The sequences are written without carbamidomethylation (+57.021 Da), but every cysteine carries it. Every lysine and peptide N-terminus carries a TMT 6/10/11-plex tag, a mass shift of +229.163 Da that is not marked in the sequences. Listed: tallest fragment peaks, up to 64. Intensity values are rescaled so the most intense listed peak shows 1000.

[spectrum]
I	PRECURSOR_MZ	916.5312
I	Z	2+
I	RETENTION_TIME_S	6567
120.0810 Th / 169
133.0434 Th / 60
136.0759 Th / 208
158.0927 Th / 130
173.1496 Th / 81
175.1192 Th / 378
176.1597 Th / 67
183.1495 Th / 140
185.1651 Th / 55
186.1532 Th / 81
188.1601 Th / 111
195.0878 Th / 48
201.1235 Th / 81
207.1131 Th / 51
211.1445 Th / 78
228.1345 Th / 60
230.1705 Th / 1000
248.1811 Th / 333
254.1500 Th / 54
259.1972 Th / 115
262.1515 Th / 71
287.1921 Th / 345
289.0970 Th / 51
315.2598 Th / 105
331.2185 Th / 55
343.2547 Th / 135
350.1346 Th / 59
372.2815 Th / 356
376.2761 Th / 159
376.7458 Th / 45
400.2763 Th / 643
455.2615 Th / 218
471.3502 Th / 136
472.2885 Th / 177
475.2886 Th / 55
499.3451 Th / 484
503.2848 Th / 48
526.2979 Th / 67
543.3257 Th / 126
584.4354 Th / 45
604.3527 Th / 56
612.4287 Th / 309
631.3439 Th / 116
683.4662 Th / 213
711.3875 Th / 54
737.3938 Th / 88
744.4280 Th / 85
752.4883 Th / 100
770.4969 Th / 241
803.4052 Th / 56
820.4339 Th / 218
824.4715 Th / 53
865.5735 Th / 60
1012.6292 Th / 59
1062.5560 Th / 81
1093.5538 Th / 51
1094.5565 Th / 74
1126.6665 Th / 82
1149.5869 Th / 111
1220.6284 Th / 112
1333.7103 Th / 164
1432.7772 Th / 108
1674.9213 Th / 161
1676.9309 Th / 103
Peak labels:
- 175.12: y1 +R
- 262.15: y2 +S
- 472.29: y4 +PL
- 543.33: y5 +A
- 820.43: y7 +NY
- 1062.56: y9 +LE
- 1149.59: y10 +S
- 1220.63: y11 +A
- 1333.71: y12 +I
- 1432.78: y13 +V
- 287.19: b1 +G
- 400.28: b2 +L
- 499.35: b3 +V
- 612.43: b4 +I
- 683.47: b5 +A
- 770.50: b6 +S
- 1012.63: b8 +LE
- 1126.67: b9 +N
- 158.09: y1-NH3
- 455.26: y4-NH3
- 526.30: y5-NH3
- 803.41: y7-NH3
- 752.49: b6-H2O
- 865.57: b7-H2O
- 259.20: a1
- 372.28: a2
- 471.35: a3
- 584.44: a4
- 183.15: internal PL-CO
- 201.12: internal SL
- 211.14: internal PL
- 136.08: imm(Y)
- 230.17: cleaved tag
Interpretation: GLVIASLENYAPLSR
Confidence: very high
Mods: only the fixed ones; Molecular formula: C80[13C]4H139N20[15N]O24; Calculated monoisotopic mass: 1831.0406 Da; Bond coverage: 12 of 14; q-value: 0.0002; Protein match: Cytochrome b-c1 complex subunit 2, mitochondrial (Uqcrc2, Q9DB77); Location: 46-60

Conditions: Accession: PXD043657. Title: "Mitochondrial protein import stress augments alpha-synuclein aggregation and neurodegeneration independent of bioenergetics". Sample from Mus musculus. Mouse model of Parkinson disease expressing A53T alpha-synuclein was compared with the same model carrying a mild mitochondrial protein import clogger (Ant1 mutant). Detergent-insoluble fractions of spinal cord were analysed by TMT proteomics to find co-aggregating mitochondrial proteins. Experimental condition: material: spinal cord, Triton X-100 insoluble fraction; extract: 0.5% Triton X-100 insoluble fraction. Protein digestion was performed with trypsin. Tandem mass spectra were obtained on Orbitrap Fusion Lumos.